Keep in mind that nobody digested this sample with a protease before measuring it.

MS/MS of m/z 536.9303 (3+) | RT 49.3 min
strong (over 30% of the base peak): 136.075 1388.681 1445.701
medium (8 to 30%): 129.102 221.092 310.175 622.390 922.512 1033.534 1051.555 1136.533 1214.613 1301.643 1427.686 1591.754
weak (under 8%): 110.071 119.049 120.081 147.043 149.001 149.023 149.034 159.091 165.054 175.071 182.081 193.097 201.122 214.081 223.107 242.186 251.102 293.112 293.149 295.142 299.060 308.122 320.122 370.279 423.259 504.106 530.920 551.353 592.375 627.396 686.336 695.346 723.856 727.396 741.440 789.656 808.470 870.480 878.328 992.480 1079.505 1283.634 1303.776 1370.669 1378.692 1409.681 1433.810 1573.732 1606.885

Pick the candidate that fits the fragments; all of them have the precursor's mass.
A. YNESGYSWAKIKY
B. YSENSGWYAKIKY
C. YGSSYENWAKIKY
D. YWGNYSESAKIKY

Result: C, YGSSYENWAKIKY.

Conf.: 0.99
What each peak is: 182.081 (y1 +Y), 310.175 (y2 +K), 423.259 (y3 +I), 551.353 (y4 +K), 622.390 (y5 +A), 808.470 (y6 +W), 922.512 (y7 +N), 1051.555 (y8 +E), 1214.613 (y9 +Y), 1301.643 (y10 +S), 1388.681 (y11 +S), 1445.701 (y12 +G), 221.092 (b2 +YG), 308.122 (b3 +S), 1427.686 (b12), 293.149 (y2-NH3), 1033.534 (y8-H2O), 1283.634 (y10-H2O), 1370.669 (y11-H2O), 686.336 (y11-NH3²⁺), 1409.681 (b12-H2O), 193.097 (a2), 530.920 (prec-H2O³⁺), 175.071 (int SS), 223.107 (int SY-CO), 242.186 (int KI), 251.102 (int SY), 293.112 (int YE), 370.279 (int KIK), 136.075 (immonium Y), 159.091 (immonium W)